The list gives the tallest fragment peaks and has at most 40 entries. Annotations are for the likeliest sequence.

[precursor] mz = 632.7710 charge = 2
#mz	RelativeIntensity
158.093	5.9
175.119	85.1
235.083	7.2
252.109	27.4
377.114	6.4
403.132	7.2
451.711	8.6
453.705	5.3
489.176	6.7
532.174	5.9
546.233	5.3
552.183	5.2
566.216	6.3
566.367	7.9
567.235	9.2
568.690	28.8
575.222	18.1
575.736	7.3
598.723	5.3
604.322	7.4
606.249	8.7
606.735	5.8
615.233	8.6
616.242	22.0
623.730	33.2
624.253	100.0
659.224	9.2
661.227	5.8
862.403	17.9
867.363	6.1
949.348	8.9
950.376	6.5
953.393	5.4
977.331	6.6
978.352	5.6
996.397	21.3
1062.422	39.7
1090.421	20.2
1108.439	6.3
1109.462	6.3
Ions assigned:
* 175.119 = y1
* 604.322 = y5
* 862.403 = y7
* 252.109 = b2
* 403.132 = b3
* 532.174 = b4
* 661.227 = b5
* 977.331 = b8
* 489.176 = b8^2
* 1090.421 = b9
* 158.093 = y1-17
* 996.397 = y8-17
* 567.235 = y9-17^2
* 235.083 = b2-17
* 949.348 = a8
* 1062.422 = a9
* 624.253 = precursor-17^2
Best match: NHEEEMNALR with a sodium ion in place of a proton (+21.982 Da); the site is not settled 0.90
Precursor neutral mass: 1263.527 Da

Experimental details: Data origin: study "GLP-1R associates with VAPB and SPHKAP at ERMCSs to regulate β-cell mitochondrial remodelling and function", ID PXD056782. Species: Rattus norvegicus. The protease here was trypsin. Instrument and fragmentation method: Q Exactive, HCD.